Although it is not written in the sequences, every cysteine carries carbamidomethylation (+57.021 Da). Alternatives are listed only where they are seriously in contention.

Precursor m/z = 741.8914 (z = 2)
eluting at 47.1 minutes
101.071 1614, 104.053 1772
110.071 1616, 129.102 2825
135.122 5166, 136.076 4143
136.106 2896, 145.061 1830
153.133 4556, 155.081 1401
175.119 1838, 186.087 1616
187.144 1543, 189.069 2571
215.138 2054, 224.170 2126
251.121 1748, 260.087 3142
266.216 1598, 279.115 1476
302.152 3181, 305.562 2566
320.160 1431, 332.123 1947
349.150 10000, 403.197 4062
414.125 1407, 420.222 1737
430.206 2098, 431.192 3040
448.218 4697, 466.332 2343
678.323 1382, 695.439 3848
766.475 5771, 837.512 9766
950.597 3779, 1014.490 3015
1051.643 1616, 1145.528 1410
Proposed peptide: GDSGDTLAATQSLLK(+6.02)
Confidence in the match: 0.99
Precursor mass error: +0.9 ppm
Bonds covered: 9 of 14
Source protein: Spectrin alpha chain, erythrocytic 1 (Spta1, P08032)
Residues the ladder does not order: G1-S3, G4-D5, T10-Q11, S12-L13
Ion assignments:
101.071 1614 immonium Q, 104.053 1772 unassigned
110.071 1616 unassigned, 129.102 2825 unassigned
135.122 5166 y1-H2O, 136.076 4143 unassigned
136.106 2896 y1-NH3, 145.061 1830 a2
153.133 4556 y1, 155.081 1401 unassigned
175.119 1838 unassigned, 186.087 1616 unassigned
187.144 1543 unassigned, 189.069 2571 unassigned
215.138 2054 unassigned, 224.170 2126 unassigned
251.121 1748 unassigned, 260.087 3142 b3
266.216 1598 y2, 279.115 1476 unassigned
302.152 3181 unassigned, 305.562 2566 unassigned
320.160 1431 unassigned, 332.123 1947 unassigned
349.150 10000 unassigned, 403.197 4062 unassigned
414.125 1407 b5-H2O, 420.222 1737 unassigned
430.206 2098 unassigned, 431.192 3040 unassigned
448.218 4697 unassigned, 466.332 2343 y4
678.323 1382 unassigned, 695.439 3848 y6
766.475 5771 y7, 837.512 9766 y8
950.597 3779 y9, 1014.490 3015 unassigned
1051.643 1616 y10, 1145.528 1410 unassigned

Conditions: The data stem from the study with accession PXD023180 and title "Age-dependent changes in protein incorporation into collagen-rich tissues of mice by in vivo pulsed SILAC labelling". Source species: Mus musculus. The sample: treatment: pulsed SILAC heavy lysine diet. Proteolytic enzyme: trypsin. The spectra were recorded with HCD fragmentation.